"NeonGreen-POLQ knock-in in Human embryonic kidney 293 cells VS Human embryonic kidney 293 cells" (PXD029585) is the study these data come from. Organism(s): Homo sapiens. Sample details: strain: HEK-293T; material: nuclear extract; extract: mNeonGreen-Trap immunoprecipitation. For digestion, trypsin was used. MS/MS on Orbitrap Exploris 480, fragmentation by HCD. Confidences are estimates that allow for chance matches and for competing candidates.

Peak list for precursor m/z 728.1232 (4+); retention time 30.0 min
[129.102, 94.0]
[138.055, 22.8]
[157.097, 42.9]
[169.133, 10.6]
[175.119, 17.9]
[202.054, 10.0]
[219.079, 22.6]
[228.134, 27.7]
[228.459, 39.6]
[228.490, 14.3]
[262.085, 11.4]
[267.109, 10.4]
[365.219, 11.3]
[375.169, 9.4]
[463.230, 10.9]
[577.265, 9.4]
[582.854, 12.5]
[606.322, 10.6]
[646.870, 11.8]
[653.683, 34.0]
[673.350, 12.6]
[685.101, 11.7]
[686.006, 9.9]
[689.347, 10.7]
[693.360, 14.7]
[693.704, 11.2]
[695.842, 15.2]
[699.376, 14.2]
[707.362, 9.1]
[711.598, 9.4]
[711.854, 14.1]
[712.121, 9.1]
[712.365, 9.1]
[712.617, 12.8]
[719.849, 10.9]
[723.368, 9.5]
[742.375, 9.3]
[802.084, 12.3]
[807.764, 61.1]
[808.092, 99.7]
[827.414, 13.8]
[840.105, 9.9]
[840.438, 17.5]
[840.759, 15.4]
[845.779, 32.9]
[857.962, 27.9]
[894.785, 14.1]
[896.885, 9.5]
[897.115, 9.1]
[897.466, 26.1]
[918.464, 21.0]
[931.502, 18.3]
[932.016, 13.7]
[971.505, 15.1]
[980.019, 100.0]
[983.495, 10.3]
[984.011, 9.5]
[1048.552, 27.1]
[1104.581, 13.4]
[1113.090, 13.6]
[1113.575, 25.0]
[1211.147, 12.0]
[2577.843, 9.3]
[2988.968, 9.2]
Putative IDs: {"GVAM[Oxidation]NPVEHPFGGGNHQHIGKPSTIRR": "99%"}
Mods: oxidation on M4 | Elemental formula: C125H197N43O36S | Intensity explained: 65% | Backbone bonds with an ion: 13 of 26 | Taxon: Homo sapiens | Neutral mass: 2908.464 Da
Fragment annotation:
a2	129.102
b2	157.097
y1	175.119
internal-AM[Oxidation]	219.079
b3	228.134
internal-M[Oxidation]N	262.085
internal-EH	267.109
y6^2	365.219
b4	375.169
internal-PVEH	463.230
y10^2	582.854
y11^2	646.870
y18^3	653.683
y19^3	699.376
prec-CH4SO^4	712.121
prec-CH4SO^4+i	712.365
prec-CH4SO^4+2i	712.617
y20^3	742.375
y22^3	807.764
y22^3+i	808.092
y23^3	845.779
y16^2	857.962
y24^3	894.785
y25^3	918.464
y17^2	931.502
y18-NH3^2	971.505
y18^2	980.019
y19^2	1048.552
y20-NH3^2	1104.581
y20^2	1113.090
y22^2	1211.147